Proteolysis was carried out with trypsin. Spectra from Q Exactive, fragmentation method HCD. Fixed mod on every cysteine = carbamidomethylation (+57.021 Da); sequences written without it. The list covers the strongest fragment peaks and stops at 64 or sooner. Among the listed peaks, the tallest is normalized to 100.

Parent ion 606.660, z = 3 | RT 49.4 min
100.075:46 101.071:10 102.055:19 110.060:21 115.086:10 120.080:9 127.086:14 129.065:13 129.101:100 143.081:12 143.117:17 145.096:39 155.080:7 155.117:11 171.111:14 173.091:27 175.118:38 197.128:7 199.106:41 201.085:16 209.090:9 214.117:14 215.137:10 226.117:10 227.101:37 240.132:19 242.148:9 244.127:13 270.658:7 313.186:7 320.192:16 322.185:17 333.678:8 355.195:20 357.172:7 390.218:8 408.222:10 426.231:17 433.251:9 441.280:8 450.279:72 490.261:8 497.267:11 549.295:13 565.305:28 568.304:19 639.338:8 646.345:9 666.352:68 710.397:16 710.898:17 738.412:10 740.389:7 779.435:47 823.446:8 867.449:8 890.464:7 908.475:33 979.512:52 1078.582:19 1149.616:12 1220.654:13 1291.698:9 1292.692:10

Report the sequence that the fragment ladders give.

For precursor m/z 606.660 and charge 3+: neutral mass 1816.958 Da.

y series, reading in from the C-terminus, initial value water plus a proton (19.018):
y1 175.118: +156.100 = R
y2 322.185: +147.067 = F
y3 450.279: +128.094 = K
y4 565.305: +115.026 = D
y5 666.352: +101.047 = T
y6 779.435: +113.083 = L/I
y7 908.475: +129.040 = E
y8 979.512: +71.037 = A
y9 1078.582: +99.070 = V
y10 1149.616: +71.034 = A
y11 1220.654: +71.038 = A
y12 1291.698: +71.044 = A
From the last y ion up to MH+: 526.27 = an unread stretch

b ladder as read from the N-terminus, with a proton (1.007) as the base:
b2 173.091: +172.084 = tentatively A + T, order unknown
b ion 740.389: +567.298 = an unread stretch

b 173.091 plus y 1291.698 differs from the neutral mass plus two protons by 354.18 = an unread stretch

What the steps support is [gap 172.084][gap 354.18]AAAVAELTDKFR; they leave the rest open. Any L could be I.

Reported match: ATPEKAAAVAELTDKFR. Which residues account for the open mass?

172.084 Da is AT, whose residues add up to 172.085.
354.18 Da is PEK, whose residues add up to 354.190.
Peptide mass: 1816.968 Da (calculated).

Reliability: 0.99
Fragment matches:
175.118,y(1)
322.185,y(2)
450.279,y(3)
565.305,y(4)
666.352,y(5)
333.678,y(5)(2+)
779.435,y(6)
390.218,y(6)(2+)
908.475,y(7)
979.512,y(8)
490.261,y(8)(2+)
1078.582,y(9)
1149.616,y(10)
1220.654,y(11)
1291.698,y(12)
646.345,y(12)(2+)
710.397,y(13)(2+)
823.446,y(15)(2+)
549.295,y(15)(3+)
173.091,b(2)
740.389,b(8)
433.251,y(3)-NH3
890.464,y(7)-H2O
155.080,b(2)-H2O
568.304,b(12)-NH3(2+)
145.096,a(2)
242.148,a(3)
115.086,int AA-CO
143.081,int AA
143.117,int AV-CO
171.111,int AV
197.128,int LT-H2O
199.106,int TP
201.085,int AE
209.090,int PE-H2O
214.117,int AAA
215.137,int LT
227.101,int PE
244.127,int DK
313.186,int AAAV
355.195,int PEK
426.231,int PEKA
497.267,int PEKAA
102.055,immonium E
120.080,immonium F
710.898,y(13)(2+) 13C
1292.692,y(12) 13C